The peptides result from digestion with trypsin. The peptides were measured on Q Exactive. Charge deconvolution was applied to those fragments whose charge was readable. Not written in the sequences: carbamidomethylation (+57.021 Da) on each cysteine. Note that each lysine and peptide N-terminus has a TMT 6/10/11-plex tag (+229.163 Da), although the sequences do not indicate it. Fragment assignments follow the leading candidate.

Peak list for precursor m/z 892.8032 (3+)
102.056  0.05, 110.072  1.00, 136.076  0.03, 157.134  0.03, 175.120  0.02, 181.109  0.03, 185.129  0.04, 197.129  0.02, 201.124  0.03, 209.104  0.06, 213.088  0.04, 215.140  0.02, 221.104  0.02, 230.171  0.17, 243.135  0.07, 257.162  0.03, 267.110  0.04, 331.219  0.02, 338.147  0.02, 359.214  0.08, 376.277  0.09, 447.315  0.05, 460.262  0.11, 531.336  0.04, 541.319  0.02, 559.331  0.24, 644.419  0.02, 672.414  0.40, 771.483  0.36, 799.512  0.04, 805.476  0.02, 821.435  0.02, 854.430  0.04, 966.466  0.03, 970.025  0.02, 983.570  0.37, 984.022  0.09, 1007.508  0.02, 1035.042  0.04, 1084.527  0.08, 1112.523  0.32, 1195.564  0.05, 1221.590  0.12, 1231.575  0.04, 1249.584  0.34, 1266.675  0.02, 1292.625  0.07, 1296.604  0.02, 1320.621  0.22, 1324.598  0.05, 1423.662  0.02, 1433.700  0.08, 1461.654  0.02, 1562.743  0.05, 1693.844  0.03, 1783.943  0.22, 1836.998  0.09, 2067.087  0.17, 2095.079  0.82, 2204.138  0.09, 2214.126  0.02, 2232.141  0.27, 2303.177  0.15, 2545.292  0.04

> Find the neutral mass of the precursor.
A neutral mass of 2675.388 Da follows from (m/z − 1.00728) × 3.

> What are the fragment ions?
110.072 (Imm-H), 2095.079 (b17+), 672.414 (b4+), 983.570 (b7+), 771.483 (b5+), 2232.141 (b18+), 559.331 (b3+), 2067.087 (a17+), 230.171 (whole tag), 2303.177 (b19+), 460.262 (b2+), 1836.998 (b15+), 2204.138 (a18+), 359.214 (b1+), 243.135 (y2-H2O+), 209.104 (HA internal), 102.056 (Imm-E), 2545.292 (b21+), 185.129 (AL internal), 267.110 (EH internal), 213.088 (PD internal), 531.336 (a3+), 201.124 (TV internal), 1693.844 (y15+), 157.134 (AL-CO internal), 181.109 (HA-CO internal), 331.219 (a1+), 338.147 (EHA internal), 541.319 (b3-H2O+), 644.419 (a4+), 1266.675 (b10+), 2214.126 (b18-H2O+), 215.140 (TI internal), 197.129 (VP internal)

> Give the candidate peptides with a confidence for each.
ETVIVPDPADRATIEEEHALEL 0.99

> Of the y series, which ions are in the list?
y15.

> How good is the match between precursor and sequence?
Against the calculated m/z of 892.8025, the error is +0.8 ppm.